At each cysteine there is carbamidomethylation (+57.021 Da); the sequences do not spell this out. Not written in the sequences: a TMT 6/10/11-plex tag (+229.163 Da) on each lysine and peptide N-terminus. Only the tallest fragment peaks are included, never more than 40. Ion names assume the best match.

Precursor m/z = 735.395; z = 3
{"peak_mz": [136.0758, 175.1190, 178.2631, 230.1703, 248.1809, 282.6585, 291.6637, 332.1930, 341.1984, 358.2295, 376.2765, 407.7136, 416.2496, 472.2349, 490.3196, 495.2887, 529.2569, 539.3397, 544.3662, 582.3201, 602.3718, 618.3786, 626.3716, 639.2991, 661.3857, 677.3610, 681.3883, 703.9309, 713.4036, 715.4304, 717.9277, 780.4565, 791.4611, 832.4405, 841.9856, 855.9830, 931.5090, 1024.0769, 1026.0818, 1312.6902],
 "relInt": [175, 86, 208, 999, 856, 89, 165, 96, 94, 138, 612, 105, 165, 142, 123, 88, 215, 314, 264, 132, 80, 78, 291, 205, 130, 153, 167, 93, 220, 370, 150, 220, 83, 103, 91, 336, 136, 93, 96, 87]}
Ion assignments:
ion	m/z
y1	376.2765
y2	490.3196
y3	618.3786
y4	715.4304
b1	416.2496
b3	677.3610
b4^2	407.7136
b5^2	472.2349
b6^2	529.2569
b8^2	639.2991
Imm-Y	136.0758
whole tag	230.1703
Top candidate: WFNHENYGLVPQNK
Certainty: 99%
Chemical formula: C97[13C]8H152N24[15N]2O26
Calculated monoisotopic mass: 2203.1580 Da
Bonds covered: 10 of 13
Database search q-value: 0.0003
From protein: Flavin-containing monooxygenase (Fmo2, A0A9J7H1M8)
Taxon: Cricetulus griseus
Measured neutral mass: 2203.163 Da
Residues whose order the peaks leave open: F2-N3, Y7-G8, L9-V10

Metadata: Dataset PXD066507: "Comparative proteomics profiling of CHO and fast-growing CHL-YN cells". Sample: Cricetulus griseus. Sample details: tmt channels: CHO-K1-IgG cells, CHL-YN-IgG cells, lung tissue (triplicates); fraction: 12. Proteins were cut into peptides with trypsin. Run on Orbitrap Fusion Lumos, fragmented with HCD.